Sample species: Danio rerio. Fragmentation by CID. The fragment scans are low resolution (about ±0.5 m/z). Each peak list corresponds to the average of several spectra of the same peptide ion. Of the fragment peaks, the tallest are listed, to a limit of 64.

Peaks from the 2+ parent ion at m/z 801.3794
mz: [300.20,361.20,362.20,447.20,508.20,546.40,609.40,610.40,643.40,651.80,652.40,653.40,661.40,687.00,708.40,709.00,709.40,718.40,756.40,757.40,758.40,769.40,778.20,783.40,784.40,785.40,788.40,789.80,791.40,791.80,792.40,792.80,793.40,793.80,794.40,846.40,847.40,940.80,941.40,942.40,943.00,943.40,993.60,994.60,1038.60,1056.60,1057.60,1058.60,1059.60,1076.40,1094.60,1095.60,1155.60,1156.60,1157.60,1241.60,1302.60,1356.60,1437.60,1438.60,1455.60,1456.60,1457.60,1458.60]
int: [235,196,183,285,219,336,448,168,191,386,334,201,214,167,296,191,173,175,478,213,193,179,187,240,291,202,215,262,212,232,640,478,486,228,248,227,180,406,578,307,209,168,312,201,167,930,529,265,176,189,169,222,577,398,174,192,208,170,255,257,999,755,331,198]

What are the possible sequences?
DALFVDGQFTM[Oxidation]DVK, 0.99

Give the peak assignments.
b13	1455.60
y9	1056.60
b13 13C	1456.60
precursor-H2O++	792.40
y8	941.40
y10	1155.60
y9 13C	1057.60
y6	756.40
y5	609.40
y10 13C	1156.60
y11++	651.80
b5	546.40
b9	993.60
y8 13C	942.40
y12++	708.40
b4	447.20
b13-NH3	1438.60
b13-H2O	1437.60
b3	300.20
b8	846.40
y4	508.20
b6	661.40
y6 13C	757.40
y11	1302.60
b9 13C	994.60
y3	361.20
b11	1241.60
b6-H2O	643.40
b7	718.40
b12	1356.60
b10	1094.60
y5 13C	610.40
y9-H2O	1038.60

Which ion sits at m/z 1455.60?
m/z 1455.60 is labelled b13, which refers to the first 13 residues (DALFVDGQFTMDV), charge 1+.

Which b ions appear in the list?
b3, b4, b5, b6, b7, b8, b9, b10, b11, b12 and b13.